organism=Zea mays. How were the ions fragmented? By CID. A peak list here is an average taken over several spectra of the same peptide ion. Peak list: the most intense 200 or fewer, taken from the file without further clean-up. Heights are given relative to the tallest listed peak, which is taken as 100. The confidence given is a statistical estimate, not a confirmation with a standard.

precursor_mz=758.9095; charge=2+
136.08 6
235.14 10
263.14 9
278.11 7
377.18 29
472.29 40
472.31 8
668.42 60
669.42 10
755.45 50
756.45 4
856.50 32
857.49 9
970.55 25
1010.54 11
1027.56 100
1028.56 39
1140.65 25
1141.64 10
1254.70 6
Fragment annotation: y_4 = 472.29 | y_6 = 668.42 | y_7 = 755.45 | y_8 = 856.50 | y_9 = 970.55 | y_10 = 1027.56 | y_11 = 1140.65 | y_12 = 1254.70 | b_2 = 263.14 | b_3 = 377.18 | y_10-17 = 1010.54 | a_2 = 235.14 | int. YN = 278.11 | Imm-Y = 136.08 | y_6 M+1 = 669.42 | y_7 M+1 = 756.45 | y_8 M+1 = 857.49 | y_10 M+1 = 1028.56 | y_11 M+1 = 1141.64
Rank 1: VYNLGNTSPVPVTR, probability 0.99
PTMs: none | Bond coverage: 8 of 13